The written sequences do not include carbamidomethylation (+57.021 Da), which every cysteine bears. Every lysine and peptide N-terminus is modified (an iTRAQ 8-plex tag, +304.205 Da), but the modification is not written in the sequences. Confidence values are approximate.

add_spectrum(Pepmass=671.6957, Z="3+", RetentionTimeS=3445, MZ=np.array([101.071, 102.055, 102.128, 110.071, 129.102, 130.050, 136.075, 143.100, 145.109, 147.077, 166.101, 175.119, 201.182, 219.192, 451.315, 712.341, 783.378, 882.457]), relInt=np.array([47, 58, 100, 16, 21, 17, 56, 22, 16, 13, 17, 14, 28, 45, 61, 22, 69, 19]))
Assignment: EDYAVEQIFYK
Match confidence: fairly confident, 90%
Competing matches: none in contention
PTMs: only the fixed ones; Chemical formula: C80[13C]14H141N19[15N]2O27; Calculated monoisotopic mass: 2012.0716 Da; Precursor mass error: -3.1 ppm; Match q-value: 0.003; Neutral mass: 2012.065 Da; Residues whose order the peaks leave open: E1-Y3, E6-Y10
Peak annotations: y1 451.315, b3 712.341, b4 783.378, b5 882.457, Q immonium 101.071, E immonium 102.055, Y immonium 136.075

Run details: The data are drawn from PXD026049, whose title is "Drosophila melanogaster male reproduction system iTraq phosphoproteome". The sample under study is from Drosophila melanogaster. Recorded for this sample: material: male reproductive system (testis, accessory gland, ejaculatory duct, ejaculatory bulb); extract: TiO2 phosphopeptide enrichment; mixed conditions: Wolbachia wMel-infected and uninfected males, 3 replicates each. The digesting enzyme was trypsin. Fragmentation by HCD; spectra measured on Q Exactive HF.